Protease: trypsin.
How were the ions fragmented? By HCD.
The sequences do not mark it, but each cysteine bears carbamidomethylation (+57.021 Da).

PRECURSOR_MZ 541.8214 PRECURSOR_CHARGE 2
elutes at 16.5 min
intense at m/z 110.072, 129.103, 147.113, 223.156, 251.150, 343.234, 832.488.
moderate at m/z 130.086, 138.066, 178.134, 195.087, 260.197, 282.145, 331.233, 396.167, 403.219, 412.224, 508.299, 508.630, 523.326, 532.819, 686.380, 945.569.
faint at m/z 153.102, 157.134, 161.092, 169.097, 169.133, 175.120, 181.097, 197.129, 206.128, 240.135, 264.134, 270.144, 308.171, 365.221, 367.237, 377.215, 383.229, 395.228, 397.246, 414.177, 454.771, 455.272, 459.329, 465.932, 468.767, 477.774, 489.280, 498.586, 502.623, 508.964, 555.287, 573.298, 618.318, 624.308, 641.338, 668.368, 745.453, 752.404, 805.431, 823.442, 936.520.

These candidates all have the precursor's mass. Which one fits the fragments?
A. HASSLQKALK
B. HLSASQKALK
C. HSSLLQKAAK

B (HLSASQKALK). For the b and y ions, the match counts are 11 for A, 14 for B and 4 for C.

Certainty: 99%
Peaks accounted for: 147.113 [y1] | 260.197 [y2] | 331.233 [y3] | 459.329 [y4] | 745.453 [y7] | 832.488 [y8] | 945.569 [y9] | 251.150 [b2] | 624.308 [b6] | 752.404 [b7] | 823.442 [b8] | 412.224 [b8^2] | 936.520 [b9] | 468.767 [b9^2] | 129.103 [y1-H2O] | 130.086 [y1-NH3] | 805.431 [b8-H2O] | 403.219 [b8-H2O^2] | 223.156 [a2] | 532.819 [parent-H2O^2] | 110.072 [imm(H)]